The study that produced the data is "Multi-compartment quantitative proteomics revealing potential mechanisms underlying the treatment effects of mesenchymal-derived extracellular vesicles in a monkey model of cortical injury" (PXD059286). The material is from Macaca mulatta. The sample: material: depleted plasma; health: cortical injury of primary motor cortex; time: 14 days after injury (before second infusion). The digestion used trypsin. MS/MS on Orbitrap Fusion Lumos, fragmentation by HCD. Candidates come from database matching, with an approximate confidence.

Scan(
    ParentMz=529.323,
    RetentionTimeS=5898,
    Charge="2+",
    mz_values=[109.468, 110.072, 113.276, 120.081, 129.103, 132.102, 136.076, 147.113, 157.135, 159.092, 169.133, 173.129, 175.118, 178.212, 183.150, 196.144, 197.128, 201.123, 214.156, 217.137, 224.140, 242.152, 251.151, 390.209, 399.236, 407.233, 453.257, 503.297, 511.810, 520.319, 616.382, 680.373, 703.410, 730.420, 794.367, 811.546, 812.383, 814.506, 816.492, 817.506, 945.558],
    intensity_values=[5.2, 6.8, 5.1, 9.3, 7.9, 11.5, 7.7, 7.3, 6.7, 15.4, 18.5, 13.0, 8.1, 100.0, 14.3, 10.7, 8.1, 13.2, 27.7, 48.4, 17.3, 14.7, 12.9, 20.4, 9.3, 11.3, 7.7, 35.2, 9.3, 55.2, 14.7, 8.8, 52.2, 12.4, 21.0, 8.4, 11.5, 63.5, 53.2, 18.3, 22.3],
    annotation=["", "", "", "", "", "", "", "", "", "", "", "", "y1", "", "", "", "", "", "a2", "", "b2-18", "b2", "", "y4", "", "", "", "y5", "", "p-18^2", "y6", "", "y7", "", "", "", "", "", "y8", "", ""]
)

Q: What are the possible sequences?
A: QLLSLLSAGR
Estimated confidence: almost certain
Alternative assignments: nothing close

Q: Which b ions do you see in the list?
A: b2.